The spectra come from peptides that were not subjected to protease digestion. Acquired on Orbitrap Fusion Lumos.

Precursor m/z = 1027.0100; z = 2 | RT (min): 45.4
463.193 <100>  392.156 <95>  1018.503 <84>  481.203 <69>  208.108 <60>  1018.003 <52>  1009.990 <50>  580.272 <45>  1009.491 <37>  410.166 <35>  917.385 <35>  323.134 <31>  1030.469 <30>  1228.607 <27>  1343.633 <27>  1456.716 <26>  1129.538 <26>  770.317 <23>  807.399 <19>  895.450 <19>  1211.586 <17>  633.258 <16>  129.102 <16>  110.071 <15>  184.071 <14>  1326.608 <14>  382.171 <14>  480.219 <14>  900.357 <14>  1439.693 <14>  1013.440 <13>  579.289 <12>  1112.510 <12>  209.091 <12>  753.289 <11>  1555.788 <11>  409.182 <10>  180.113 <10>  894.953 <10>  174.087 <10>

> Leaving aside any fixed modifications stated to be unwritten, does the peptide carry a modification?
No, nothing to report.

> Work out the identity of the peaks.
110.071  Imm-H
208.108  b_2-H2O
209.091  b_2-NH3
323.134  b_3-NH3
409.182  b_4-H2O
410.166  b_4-NH3
480.219  b_5-H2O
481.203  b_5-NH3
579.289  b_6-H2O
580.272  b_6-NH3
633.258  y_5
753.289  y_6-NH3
770.317  y_6
807.399  b_8-H2O
894.953  b_16-H2O++
895.450  b_16-NH3++
900.357  y_7-NH3
917.385  y_7
1013.440  y_8-NH3
1018.003  p-H2O++
1018.503  p-NH3++
1030.469  y_8
1112.510  y_9-NH3
1129.538  y_9
1211.586  y_10-NH3
1228.607  y_10
1326.608  y_11-NH3
1343.633  y_11
1439.693  y_12-NH3
1456.716  y_12
1555.788  y_13

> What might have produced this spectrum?
- QPNSAVLDVVIFHRDDNN - 0.99

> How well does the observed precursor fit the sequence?
m/z (calc) = 1027.0085; error = +1.5 ppm.

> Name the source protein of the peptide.
Allergen Cr-PI (LOC103514781, A0A1S4EI64), residues 997 to 1014.